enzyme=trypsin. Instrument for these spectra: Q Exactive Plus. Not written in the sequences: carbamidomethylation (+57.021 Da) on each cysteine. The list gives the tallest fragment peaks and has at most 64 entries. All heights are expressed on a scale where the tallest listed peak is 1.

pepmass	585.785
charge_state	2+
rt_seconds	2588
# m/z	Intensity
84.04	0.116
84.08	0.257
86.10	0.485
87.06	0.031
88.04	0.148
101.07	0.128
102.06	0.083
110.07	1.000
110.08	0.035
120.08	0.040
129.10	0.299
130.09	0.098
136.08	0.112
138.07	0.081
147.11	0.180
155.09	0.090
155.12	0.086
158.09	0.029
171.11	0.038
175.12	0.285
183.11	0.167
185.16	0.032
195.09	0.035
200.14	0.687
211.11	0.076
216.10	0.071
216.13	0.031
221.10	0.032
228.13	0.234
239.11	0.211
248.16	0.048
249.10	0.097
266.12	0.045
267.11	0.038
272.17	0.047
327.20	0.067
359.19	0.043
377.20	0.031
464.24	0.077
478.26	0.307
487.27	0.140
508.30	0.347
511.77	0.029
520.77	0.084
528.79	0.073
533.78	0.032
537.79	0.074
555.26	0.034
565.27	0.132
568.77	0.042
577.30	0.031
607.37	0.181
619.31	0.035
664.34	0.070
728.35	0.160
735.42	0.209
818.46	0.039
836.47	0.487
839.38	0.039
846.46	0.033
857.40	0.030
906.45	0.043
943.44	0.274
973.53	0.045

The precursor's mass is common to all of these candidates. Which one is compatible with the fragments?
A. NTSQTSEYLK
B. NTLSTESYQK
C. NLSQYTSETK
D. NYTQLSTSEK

Answer: C

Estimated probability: 99%
Explained peaks:
147.11: y1
248.16: y2
377.20: y3
464.24: y4
728.35: y6
943.44: y8
228.13: b2
129.10: y1-H2O
130.09: y1-NH3
359.19: y3-H2O
839.38: y7-NH3
211.11: b2-NH3
87.06: a1
200.14: a2
84.04: immonium E-H2O
84.08: immonium K-NH3
86.10: immonium L/I
101.07: immonium Q
102.06: immonium E
136.08: immonium Y